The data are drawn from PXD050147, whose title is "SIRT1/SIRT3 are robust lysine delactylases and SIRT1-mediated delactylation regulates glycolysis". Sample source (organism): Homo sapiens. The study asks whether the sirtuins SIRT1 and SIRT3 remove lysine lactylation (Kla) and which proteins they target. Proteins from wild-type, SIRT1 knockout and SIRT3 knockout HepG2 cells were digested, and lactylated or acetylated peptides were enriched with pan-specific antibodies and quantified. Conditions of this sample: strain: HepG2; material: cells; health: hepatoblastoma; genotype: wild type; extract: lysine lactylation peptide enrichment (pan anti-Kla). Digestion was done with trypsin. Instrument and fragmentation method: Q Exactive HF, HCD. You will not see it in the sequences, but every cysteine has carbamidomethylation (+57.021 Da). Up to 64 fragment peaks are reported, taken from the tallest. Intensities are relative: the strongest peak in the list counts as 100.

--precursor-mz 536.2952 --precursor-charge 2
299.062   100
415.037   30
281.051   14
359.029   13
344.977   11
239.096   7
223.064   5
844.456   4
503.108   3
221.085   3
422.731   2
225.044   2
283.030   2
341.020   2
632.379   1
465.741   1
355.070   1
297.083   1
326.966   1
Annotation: y5 (632.379); y7 (844.456); y7++ (422.731)
Candidate peptides:
- LNPDGK(+72.02)SIR (very low, 35%)